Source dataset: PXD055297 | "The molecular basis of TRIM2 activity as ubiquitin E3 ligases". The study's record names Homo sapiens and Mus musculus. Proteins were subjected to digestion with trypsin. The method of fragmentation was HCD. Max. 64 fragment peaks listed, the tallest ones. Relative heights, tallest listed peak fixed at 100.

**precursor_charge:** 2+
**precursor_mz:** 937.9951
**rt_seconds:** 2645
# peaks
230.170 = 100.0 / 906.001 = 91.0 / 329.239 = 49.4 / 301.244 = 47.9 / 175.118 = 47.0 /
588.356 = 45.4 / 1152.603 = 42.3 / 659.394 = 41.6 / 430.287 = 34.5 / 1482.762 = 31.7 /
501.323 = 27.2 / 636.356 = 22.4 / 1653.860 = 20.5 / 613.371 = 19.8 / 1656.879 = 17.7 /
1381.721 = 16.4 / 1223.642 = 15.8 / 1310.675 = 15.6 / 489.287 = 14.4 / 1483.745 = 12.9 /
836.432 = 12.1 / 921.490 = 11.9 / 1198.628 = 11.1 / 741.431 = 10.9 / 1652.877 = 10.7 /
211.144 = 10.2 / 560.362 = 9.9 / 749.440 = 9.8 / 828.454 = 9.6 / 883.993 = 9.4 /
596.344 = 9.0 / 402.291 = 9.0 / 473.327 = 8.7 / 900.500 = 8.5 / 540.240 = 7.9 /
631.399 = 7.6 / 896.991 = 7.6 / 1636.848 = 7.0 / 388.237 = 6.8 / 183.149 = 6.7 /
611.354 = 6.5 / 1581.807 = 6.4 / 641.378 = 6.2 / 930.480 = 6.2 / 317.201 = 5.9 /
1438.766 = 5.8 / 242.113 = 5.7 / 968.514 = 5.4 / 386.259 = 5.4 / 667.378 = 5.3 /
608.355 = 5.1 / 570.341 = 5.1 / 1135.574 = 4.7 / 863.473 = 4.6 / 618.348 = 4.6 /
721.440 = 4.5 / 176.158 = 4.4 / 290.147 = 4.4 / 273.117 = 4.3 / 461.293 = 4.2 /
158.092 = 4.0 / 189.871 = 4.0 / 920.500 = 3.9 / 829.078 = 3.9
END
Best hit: (tmt)-VTASAPSGM(ox)SQPLLDR
ID confidence: 99%
Not ruled out: none
PTMs: a TMT 6/10/11-plex tag on the N-terminus and oxidation on M9
Theoretical neutral mass: 1873.9771 Da
Precursor mass error: -0.7 ppm
Cleavages seen: 11 of 15
Organism: Mus musculus
Peak labels: y1 = 175.118; y2 = 290.147; y5 = 613.371; y6 = 741.431; y7 = 828.454; b1 = 329.239; b2 = 430.287; b3 = 501.323; b4 = 588.356; b5 = 659.394; b8 = 900.500; y1-NH3 = 158.092; y2-NH3 = 273.117; y5-NH3 = 596.344; y9-CH4SO = 968.514; y11-CH4SO = 1152.603; y12-CH4SO = 1223.642; y13-CH4SO = 1310.675; y15-CH4SO = 1482.762; b4-H2O = 570.341; b5-H2O = 641.378; b11-CH4SO = 1198.628; a1 = 301.244; a2 = 402.291; a3 = 473.327; a4 = 560.362; a5 = 631.399; precursor-CH4SO^2+ = 906.001; internal PSG = 242.113; intact tag = 230.170